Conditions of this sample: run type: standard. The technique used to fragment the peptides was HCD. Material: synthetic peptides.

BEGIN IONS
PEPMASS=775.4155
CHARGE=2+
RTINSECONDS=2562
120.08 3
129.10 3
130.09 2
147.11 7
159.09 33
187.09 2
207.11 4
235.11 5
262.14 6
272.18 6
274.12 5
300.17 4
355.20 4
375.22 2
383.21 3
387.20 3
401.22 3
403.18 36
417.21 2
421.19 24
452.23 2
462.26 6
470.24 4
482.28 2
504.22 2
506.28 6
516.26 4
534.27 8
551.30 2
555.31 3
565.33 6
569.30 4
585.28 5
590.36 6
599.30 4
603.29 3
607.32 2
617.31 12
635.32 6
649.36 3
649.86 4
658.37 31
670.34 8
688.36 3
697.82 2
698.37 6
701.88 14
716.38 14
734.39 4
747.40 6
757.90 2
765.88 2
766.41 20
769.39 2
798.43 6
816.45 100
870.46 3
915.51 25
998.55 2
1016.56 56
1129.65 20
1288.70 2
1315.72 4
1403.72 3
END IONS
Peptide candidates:
#1 FSWLTVPEKSLDK (99%)
Calculated monoisotopic mass: 1548.8188 Da
Intensity explained: 90%
Order not fixed by the main ion series: P7-E8
Ions assigned:
120.08 immonium F
129.10 y1-18
130.09 y1-17
147.11 y1
159.09 immonium W
207.11 a2
235.11 b2
262.14 y2
272.18 WL-28 internal
274.12 SW internal
300.17 WL internal
355.20 PEK internal
375.22 y3
383.21 WLT-18 internal
387.20 SWL internal
401.22 WLT internal
403.18 b3-18
421.19 b3
462.26 y4
506.28 a4
516.26 b4-18
534.27 b4
555.31 PEKSL internal
565.33 y10(2+)
590.36 y5
607.32 a5
617.31 b5-18
635.32 b5
649.36 y11-18(2+)
649.86 y11-17(2+)
658.37 y11(2+)
670.34 PEKSLD internal
701.88 y12(2+)
716.38 b6-18
734.39 b6
766.41 parent-18(2+)
798.43 y7-18
816.45 y7
915.51 y8
998.55 y9-18
1016.56 y9
1129.65 y10
1288.70 b11
1315.72 y11
1403.72 b12